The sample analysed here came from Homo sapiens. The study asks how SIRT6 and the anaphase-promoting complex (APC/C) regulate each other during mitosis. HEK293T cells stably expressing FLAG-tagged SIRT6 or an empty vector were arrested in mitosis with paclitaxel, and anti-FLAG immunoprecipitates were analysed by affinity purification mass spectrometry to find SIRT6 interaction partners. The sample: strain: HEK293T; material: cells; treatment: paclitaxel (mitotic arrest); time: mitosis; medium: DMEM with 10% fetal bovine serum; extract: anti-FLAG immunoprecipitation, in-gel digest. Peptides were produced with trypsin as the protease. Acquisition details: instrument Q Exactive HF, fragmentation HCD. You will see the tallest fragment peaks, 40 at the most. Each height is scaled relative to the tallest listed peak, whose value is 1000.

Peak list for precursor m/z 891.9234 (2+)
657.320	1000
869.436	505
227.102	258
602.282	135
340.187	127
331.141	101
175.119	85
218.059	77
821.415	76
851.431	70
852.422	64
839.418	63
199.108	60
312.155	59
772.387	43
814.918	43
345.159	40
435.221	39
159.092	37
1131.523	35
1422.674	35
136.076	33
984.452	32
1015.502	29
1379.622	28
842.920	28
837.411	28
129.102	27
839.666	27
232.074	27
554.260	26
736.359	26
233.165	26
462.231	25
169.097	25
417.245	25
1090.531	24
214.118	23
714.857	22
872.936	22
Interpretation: none found
Measured neutral mass: 1781.832 Da